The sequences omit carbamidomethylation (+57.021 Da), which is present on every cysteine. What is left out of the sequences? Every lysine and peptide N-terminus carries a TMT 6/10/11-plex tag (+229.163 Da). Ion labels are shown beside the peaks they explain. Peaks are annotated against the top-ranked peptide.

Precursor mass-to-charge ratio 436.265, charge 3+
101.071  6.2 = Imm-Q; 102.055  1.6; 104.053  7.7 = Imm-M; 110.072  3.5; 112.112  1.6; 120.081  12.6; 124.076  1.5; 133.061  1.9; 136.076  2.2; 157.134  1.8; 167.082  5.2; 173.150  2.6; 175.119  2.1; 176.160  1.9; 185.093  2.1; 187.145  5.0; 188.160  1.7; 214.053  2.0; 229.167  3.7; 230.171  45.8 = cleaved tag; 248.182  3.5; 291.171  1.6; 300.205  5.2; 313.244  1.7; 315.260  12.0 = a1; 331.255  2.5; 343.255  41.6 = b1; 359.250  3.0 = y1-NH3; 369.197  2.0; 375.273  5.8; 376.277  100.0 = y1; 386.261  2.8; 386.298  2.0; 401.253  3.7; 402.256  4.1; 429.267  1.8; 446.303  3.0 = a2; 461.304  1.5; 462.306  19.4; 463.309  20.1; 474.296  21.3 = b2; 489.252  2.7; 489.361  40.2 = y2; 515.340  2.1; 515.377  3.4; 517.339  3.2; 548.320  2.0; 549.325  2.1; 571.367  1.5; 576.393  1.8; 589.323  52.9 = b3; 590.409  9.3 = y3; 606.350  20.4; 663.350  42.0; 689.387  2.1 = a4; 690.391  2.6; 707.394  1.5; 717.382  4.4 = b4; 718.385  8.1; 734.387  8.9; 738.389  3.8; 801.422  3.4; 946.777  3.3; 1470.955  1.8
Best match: IMDQTLK - firm
Theoretical neutral mass: 1305.7732 Da | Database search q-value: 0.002 | Neutral mass: 1305.773 Da | Order not fixed by the main ion series: none

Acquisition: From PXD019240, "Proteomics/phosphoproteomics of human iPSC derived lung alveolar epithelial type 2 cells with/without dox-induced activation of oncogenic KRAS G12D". The sample was sourced from Homo sapiens. Experimental condition: strain: iPSC line with NKX2-1 GFP and SFTPC tdTomato reporters; material: iPSC-derived alveolar epithelial type 2 cells; genotype: doxycycline-inducible KRAS G12D in AAVS1; extract: whole proteome; tmt mix: doxycycline vs vehicle. Digestion was done with trypsin. The instrument was Q Exactive HF-X. The software merged each recognised isotope cluster into one peak at charge 1.